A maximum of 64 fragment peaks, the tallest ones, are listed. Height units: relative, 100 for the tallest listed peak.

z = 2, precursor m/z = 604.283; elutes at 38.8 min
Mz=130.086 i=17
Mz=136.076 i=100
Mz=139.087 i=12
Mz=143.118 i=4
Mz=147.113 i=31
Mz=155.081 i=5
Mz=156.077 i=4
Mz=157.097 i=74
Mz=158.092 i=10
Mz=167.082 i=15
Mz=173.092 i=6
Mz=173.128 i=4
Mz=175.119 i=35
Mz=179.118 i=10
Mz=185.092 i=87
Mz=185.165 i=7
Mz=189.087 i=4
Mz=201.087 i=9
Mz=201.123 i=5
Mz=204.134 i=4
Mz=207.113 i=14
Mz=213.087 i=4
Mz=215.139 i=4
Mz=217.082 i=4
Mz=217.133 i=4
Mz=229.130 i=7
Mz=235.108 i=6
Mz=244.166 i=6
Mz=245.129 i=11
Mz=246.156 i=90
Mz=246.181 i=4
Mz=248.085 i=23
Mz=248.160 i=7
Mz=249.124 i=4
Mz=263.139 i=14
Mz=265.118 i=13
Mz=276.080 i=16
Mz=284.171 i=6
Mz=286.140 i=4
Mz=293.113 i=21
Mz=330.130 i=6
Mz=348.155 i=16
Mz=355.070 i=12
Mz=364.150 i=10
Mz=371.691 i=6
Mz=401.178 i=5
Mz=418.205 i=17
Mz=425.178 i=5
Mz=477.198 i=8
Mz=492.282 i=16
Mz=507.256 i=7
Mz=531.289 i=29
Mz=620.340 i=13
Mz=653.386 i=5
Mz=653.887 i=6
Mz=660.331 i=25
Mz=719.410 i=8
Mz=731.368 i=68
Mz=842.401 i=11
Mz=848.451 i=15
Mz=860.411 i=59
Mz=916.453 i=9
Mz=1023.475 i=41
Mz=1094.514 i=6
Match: (ac)-AAYEAELGDAR (99%)
Mods: acetylation on the N-terminus
Formula: C51H78N14O20
Calculated mass: 1206.5517 Da
Share of listed intensity explained: 71%
Cleavages seen: 9 of 10
Protein: Prelamin-A/C (LMNA, P02545)
Taxon: Homo sapiens
Order not fixed by the main ion series: G8-D9
Ions assigned: 136.076 immonium Y, 157.097 a2, 158.092 y1-NH3, 167.082 b2-H2O, 173.092 internal EA-CO, 175.119 y1, 185.092 b2, 201.087 internal EA, 207.113 internal AY-CO, 229.130 y2-NH3, 235.108 internal AY, 246.156 y2, 265.118 internal YE-CO, 286.140 internal LGD, 293.113 internal YE, 330.130 internal EAE, 348.155 b3, 364.150 internal AYE, 401.178 y4-NH3, 418.205 y4, 477.198 b4, 531.289 y5, 660.331 y6, 731.368 y7, 842.401 y8-H2O, 860.411 y8, 1023.475 y9, 1094.514 y10

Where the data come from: The biological source of the sample is Homo sapiens. Protein digestion was performed with trypsin. MS2 fragmentation method: HCD.